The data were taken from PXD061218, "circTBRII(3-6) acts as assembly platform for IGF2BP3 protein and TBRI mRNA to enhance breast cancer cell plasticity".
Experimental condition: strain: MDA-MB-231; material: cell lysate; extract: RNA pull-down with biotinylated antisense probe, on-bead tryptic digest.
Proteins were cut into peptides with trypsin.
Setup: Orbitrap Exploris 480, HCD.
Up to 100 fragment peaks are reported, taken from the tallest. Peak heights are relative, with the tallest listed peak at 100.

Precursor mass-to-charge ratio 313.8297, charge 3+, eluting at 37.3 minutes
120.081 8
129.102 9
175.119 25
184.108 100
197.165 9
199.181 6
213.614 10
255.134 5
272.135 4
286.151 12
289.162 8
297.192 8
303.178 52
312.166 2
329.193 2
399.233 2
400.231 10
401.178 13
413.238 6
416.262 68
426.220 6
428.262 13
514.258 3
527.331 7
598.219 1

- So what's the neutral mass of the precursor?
  Multiplying (m/z − 1.00728) by 3 gives a neutral mass of 938.467 Da.

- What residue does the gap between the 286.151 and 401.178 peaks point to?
  It works out to 115.027, which fits aspartate (D) (residue mass 115.027).

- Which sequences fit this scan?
  REDLHNR (prob. 99%)

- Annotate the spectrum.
  175.119 -> y1, 401.178 -> b3, 286.151 -> b2, 213.614 -> y3^2, 289.162 -> y2, 426.220 -> y3, 272.135 -> y2-17, 514.258 -> b4

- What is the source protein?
  Poly [ADP-ribose] polymerase 2 (PARP2, Q9UGN5), residues 417 to 423.